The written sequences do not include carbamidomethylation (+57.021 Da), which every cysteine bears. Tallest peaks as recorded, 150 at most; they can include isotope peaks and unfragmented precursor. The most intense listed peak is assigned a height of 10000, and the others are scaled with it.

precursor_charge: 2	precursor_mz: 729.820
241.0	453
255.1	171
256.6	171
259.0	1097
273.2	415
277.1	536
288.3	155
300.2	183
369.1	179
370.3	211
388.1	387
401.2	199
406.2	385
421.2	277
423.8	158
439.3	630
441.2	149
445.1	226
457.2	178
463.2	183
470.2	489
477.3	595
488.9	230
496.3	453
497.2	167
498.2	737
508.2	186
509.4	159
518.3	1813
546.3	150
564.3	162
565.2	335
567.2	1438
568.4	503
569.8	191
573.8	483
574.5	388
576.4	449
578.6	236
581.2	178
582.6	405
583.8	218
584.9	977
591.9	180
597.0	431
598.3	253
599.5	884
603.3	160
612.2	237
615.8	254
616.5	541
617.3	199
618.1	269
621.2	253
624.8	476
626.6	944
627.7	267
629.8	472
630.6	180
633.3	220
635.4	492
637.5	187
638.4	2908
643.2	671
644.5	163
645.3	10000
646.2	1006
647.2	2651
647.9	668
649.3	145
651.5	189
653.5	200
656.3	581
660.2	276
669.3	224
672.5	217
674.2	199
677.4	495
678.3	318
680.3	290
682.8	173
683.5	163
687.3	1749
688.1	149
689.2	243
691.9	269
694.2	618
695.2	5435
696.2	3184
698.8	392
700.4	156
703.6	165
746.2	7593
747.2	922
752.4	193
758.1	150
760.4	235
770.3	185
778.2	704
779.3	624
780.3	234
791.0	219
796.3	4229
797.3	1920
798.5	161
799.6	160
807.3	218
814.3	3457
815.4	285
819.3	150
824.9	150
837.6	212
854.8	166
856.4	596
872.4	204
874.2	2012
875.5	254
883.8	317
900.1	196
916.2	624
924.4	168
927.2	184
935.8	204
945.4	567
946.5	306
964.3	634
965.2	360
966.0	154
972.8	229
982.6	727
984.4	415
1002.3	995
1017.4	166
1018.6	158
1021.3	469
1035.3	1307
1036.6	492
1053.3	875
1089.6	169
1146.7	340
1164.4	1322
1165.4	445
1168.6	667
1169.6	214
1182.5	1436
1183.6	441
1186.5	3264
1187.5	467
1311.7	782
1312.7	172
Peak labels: 259.0 (y2-18) | 277.1 (y2) | 388.1 (y3-18) | 406.2 (y3) | 567.2 (b7-18) | 645.3 (y6) | 646.2 (y6 M+1) | 695.2 (b8-18) | 696.2 (b8-18 M+1) | 746.2 (y7) | 747.2 (y7 M+1) | 796.3 (b9-18) | 814.3 (b9) | 815.4 (b9 M+1) | 874.2 (y8) | 945.4 (y9) | 946.5 (y9 M+1) | 964.3 (b11-18) | 965.2 (b11-18 M+1) | 984.4 (y10-18) | 1002.3 (y10) | 1035.3 (b12-18) | 1053.3 (b12) | 1164.4 (b13-18) | 1182.5 (b13) | 1183.6 (b13 M+1) | 1186.5 (y12) | 1187.5 (y12 M+1)
Top candidate: GNTPSGAQTPAAEEE - firm
Modifications: none; Calculated monoisotopic mass: 1457.6270 Da; Share of listed intensity explained: 53%; Cleavages seen: 8 of 14; Protein: Ribosome-associated protein oga1 (oga1, O42914); Location: 158-172; Residues the ladder does not order: G1-T3, P4-S5, P10-A12

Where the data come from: Origin (species): Schizosaccharomyces pombe OY26. Cleavage enzyme: Glu-C. Instrument: LTQ Orbitrap Elite; fragmentation: CID. Low-resolution MS/MS; allow 0.5 m/z on fragment masses.